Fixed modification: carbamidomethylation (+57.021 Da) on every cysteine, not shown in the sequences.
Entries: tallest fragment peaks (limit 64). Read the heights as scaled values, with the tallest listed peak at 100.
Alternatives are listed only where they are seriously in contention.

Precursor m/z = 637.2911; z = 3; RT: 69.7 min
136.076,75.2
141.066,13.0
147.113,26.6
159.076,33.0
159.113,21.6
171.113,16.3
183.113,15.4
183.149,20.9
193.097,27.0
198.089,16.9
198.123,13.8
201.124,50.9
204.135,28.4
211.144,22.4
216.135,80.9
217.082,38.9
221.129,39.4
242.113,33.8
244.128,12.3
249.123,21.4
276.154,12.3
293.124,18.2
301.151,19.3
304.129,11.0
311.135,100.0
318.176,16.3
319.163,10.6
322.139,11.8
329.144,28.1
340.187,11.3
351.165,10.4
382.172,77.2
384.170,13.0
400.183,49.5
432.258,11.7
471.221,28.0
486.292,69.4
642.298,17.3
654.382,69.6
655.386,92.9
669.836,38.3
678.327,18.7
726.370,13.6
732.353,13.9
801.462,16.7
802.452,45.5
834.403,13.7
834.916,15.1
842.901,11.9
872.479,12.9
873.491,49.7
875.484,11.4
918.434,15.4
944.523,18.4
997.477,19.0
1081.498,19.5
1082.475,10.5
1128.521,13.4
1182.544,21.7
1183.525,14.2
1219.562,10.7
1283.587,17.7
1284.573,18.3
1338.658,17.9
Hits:
1. ASGYTFTTYWM[Oxidation]H[Oxidation]WVK | 55%
2. ASGYTFTTYWM[Oxidation]HW[Oxidation]VK | 10%
Too few site-determining ions to place the modification firmly.
Peak assignments (top candidate):
mz,ion
136.08,immonium Y
141.07,b2-H2O+
147.11,y1+
159.08,b2+
198.09,b3-H2O+
432.26,y3+
642.30,y9++
732.35,y5+
918.43,y6+
1081.50,y7+
1182.54,y8+
1283.59,y9+

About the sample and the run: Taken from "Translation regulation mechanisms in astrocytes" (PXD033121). The sample derives from Mus musculus. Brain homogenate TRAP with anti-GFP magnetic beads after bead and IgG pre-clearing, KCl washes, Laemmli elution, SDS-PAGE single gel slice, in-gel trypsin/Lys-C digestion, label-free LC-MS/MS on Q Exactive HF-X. The enzyme used for digestion was trypsin. The experiment used HCD for fragmentation.